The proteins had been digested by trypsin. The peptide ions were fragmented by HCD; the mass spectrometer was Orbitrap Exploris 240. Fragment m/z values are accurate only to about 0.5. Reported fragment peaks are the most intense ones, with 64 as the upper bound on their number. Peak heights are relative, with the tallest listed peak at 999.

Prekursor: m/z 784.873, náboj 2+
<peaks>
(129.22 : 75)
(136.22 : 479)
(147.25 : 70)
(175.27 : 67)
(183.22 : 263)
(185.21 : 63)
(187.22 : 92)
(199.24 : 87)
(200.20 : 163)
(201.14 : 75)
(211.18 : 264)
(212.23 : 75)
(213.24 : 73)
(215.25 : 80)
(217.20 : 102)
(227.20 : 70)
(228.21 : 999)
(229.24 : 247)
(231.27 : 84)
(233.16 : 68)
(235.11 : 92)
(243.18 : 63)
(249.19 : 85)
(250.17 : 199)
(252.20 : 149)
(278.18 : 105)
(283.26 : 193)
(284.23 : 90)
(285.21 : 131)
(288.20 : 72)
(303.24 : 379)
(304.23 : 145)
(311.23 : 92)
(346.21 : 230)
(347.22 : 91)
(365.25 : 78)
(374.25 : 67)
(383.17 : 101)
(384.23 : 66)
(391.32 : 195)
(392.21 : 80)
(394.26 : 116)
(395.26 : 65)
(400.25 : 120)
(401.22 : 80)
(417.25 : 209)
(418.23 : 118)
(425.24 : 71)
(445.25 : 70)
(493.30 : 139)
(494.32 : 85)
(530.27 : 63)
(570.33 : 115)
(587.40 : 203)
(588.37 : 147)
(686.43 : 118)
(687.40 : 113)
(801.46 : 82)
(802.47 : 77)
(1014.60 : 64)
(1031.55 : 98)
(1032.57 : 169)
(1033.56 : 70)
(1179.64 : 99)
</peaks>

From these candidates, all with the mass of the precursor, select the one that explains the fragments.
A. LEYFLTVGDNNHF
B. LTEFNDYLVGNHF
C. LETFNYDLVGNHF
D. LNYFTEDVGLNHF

Best fit: D

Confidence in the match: secure, 99%
Fragment matches:
ion	m/z
imm. Y	136.22
a2	200.20
b2-NH3	211.18
b2	228.21
y2-H2O	285.21
y2	303.24
b3-NH3	374.25
b3	391.32
y3-NH3	400.25
y3	417.25
y4	530.27
y5-NH3	570.33
y5	587.40
y6	686.43
y7	801.46
y9-NH3	1014.60
y9	1031.55